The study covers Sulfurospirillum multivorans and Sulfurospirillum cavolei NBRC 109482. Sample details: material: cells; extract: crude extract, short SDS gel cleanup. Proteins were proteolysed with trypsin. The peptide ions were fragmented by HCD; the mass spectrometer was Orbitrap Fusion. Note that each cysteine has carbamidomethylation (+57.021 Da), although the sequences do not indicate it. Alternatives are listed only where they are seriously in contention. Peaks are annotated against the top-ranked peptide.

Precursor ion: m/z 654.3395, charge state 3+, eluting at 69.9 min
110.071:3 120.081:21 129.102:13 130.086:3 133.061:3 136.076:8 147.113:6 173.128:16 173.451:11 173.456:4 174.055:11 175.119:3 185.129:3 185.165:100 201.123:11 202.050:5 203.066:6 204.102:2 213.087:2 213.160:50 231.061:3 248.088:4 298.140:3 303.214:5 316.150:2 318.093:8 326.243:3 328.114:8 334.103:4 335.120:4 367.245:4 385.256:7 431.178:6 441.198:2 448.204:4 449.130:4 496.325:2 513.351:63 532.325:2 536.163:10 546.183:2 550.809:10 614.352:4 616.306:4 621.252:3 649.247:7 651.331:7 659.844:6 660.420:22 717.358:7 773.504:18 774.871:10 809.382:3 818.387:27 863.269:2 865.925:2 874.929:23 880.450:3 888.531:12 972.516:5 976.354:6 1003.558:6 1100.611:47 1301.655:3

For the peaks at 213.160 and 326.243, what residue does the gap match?
The two peaks differ by 113.083; this matches leucine or isoleucine (L/I), residue mass 113.084.

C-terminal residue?
K, that is, lysine.

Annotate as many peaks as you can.
m/z 147.113: y1 +K
m/z 303.214: y2 +R
m/z 513.351: y4 +PL
m/z 660.420: y5 +F
m/z 773.504: y6 +L
m/z 888.531: y7 +D
m/z 1003.558: y8 +D
m/z 1100.611: y9 +P
m/z 550.809: y9^2
m/z 659.844: y10^2 +W(+31.99)
m/z 717.358: y11^2 +D
m/z 774.871: y12^2 +D
m/z 818.387: y13^2 +S
m/z 874.929: y14^2 +L
m/z 213.160: b2 +LV
m/z 326.243: b3 +L
m/z 129.102: y1-H2O
m/z 130.086: y1-NH3
m/z 496.325: y4-NH3
m/z 1301.655: y10-NH3
m/z 651.331: y10-NH3^2
m/z 809.382: y13-H2O^2
m/z 865.925: y14-H2O^2
m/z 185.165: a2
m/z 173.128: internal LS-CO
m/z 201.123: internal LS
m/z 203.066: internal SD
m/z 213.087: internal PD
m/z 231.061: internal DD
m/z 298.140: internal LSD-H2O
m/z 316.150: internal LSD
m/z 318.093: internal SDD
m/z 328.114: internal PDD
m/z 334.103: internal DW(+31.99)
m/z 367.245: internal PLR
m/z 431.178: internal LSDD
m/z 441.198: internal PDDL
m/z 449.130: internal DDW(+31.99)
m/z 536.163: internal SDDW(+31.99)
m/z 546.183: internal DDW(+31.99)P
m/z 120.081: imm(F)

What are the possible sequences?
LVLSDDW(+31.99)PDDLFPLRK, probability 90%

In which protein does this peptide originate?
Hydrogenase-4 component G, large subunit (hyfG, A0AA86ANG5, Sulfurospirillum multivorans), residues 140 to 155.

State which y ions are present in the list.
y1, y2, y4, y5, y6, y7, y8, y9, y10, y11, y12, y13 and y14.

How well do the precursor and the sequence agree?
The computed m/z is 654.3387; the error is therefore +1.3 ppm.

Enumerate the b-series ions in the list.
b2 and b3.